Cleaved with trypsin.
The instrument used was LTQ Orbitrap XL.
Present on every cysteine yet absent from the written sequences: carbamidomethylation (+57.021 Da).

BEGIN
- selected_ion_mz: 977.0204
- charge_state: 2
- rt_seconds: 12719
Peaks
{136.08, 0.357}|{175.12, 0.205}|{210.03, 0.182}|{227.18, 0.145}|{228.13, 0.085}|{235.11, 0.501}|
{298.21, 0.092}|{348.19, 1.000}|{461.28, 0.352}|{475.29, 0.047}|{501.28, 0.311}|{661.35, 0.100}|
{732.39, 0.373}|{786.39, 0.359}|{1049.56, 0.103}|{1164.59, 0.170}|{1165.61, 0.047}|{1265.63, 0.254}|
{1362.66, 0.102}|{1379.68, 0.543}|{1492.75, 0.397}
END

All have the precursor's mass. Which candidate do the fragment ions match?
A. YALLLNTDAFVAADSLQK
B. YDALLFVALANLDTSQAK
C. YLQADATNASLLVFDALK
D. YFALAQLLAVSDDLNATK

A: YALLLNTDAFVAADSLQK.

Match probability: 99%
Peak labels: 348.19 (b3), 1379.68 (y13), 235.11 (b2), 1492.75 (y14), 732.39 (y7), 136.08 (imm. Y), 461.28 (b4), 1265.63 (y12), 1164.59 (y11), 227.18 (internal LL), 1049.56 (y10), 1362.66 (y13-NH3), 661.35 (y6), 298.21 (internal ALL), 228.13 (internal LN), 475.29 (y4)